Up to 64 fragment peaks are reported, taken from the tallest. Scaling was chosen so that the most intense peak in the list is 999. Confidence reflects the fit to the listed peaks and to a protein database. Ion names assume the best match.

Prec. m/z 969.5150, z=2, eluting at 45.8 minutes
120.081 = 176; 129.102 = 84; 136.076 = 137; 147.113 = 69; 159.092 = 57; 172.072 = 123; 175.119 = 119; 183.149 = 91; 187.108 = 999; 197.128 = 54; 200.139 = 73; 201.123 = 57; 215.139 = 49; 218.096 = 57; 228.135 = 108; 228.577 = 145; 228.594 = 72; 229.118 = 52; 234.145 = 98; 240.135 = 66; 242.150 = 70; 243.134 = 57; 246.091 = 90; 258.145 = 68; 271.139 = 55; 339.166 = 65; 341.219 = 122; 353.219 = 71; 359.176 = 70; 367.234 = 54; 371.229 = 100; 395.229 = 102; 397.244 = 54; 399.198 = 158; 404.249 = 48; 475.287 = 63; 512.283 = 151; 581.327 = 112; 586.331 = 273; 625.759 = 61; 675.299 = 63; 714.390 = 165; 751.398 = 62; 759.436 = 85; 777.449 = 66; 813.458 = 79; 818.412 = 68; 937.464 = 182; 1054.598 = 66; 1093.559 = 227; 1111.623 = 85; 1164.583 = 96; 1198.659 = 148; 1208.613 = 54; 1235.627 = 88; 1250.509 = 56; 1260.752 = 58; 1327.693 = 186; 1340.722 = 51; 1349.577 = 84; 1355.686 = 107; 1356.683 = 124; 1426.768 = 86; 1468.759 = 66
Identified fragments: 175.119 -> y1, 1208.613 -> y10, 1355.686 -> y11, 1468.759 -> y12, 228.135 -> b2, 341.219 -> b3, 200.139 -> a2, 120.081 -> imm F, 136.076 -> imm Y, 1356.683 -> y11 M+1
Sequence: NLLEIFDGLLEYLTER
Confidence: 0.90
Mods: none | Molecular formula: C89H140N20O28 | Bond coverage: 6 of 15 | Protein match: Centrosomal protein of 95 kDa (CEP95, Q96GE4) | Precursor neutral mass: 1937.015 Da | Order not shown by the fragments: N1-L2, D7-E15

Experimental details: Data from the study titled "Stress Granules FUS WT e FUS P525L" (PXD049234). The analysed material came from Homo sapiens. The study characterises the protein content of stress granules in a neural human cell model carrying wild-type FUS or the ALS-linked FUS P525L mutant. Stress granules induced by arsenite were immunoprecipitated through GFP-tagged G3BP1, with beads-only controls, in triplicate. Conditions of this sample: material: stress granule immunoprecipitate; genotype: FUS wild type; treatment: anti-GFP pull-down (GFP-G3BP1); stress: sodium arsenite 0.5 mM. Protease used: trypsin. Instrument used: Orbitrap Exploris 480. Fragmentation used: HCD.